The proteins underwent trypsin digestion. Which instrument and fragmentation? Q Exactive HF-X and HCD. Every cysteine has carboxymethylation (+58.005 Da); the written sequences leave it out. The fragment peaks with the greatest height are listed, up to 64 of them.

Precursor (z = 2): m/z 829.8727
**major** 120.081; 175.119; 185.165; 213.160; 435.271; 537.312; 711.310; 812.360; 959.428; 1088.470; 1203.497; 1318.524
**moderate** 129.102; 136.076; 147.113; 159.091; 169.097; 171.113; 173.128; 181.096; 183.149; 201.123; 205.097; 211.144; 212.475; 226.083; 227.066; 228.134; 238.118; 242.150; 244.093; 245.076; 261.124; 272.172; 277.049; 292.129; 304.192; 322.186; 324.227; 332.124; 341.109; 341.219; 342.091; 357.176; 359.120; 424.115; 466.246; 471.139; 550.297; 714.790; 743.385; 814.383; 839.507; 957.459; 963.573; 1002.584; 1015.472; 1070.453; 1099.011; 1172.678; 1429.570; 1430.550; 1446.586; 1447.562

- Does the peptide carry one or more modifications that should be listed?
  No, nothing to report.

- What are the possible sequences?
  VLQDDEFTCDLFR
Probability: 99%

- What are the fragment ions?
  imm(F) 120.08, y(1) 175.12, a(2) 185.17, b(2) 213.16, internal DE-H2O 227.07, internal LQ 242.15, internal QD 244.09, internal DE 245.08, internal CD 277.05, y(2) 322.19, b(3) 341.22, internal LQD 357.18, internal QDD 359.12, y(3) 435.27, y(4) 550.30, y(5) 711.31, y(11)-H2O++ 714.79, y(6) 812.36, y(7) 959.43, y(8)-H2O 1070.45, y(8) 1088.47, y(9) 1203.50, y(10) 1318.52, y(11) 1446.59